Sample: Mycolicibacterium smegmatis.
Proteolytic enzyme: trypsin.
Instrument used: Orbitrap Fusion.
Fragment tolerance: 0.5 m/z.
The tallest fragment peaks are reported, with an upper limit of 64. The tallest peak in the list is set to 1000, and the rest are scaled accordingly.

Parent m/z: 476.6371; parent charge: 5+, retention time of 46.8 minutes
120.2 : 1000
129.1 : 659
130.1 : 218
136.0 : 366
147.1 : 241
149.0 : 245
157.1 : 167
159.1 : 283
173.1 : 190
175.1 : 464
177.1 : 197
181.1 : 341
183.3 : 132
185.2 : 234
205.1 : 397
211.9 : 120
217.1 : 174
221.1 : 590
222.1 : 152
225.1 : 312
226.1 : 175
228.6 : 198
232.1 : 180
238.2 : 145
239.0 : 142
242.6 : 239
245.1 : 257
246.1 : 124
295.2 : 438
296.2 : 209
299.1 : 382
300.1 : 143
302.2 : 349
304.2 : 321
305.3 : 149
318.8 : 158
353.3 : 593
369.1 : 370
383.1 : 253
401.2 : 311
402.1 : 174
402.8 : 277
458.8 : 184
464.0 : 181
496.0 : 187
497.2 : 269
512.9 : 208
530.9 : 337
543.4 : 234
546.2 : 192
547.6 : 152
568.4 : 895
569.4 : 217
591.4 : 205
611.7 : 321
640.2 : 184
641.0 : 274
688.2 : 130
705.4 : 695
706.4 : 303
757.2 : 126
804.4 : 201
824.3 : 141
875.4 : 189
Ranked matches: {"FGVPM(+15.99)GFGGPHAGYLAVHANHAR": 0.99}
PTMs: oxidation on M5 | Calculated mass: 2378.1491 Da | Error: +0.0 ppm | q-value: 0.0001 | Source protein: Glycine dehydrogenase (decarboxylating) (gcvP, A0QYF7) | Taxon: Mycolicibacterium smegmatis | Stretches of unproven order: F1-G2, M5-L15, H21-A22
Marked peaks: 120.2 immonium F, 136.0 immonium Y, 175.1 y1, 177.1 a2, 205.1 b2, 304.2 b3, 353.3 y6(2+), 383.1 y3, 401.2 b4, 402.8 y7(2+), 497.2 y4, 568.4 y5, 569.4 y5+i, 705.4 y6, 706.4 y6+i, 804.4 y7, 875.4 y8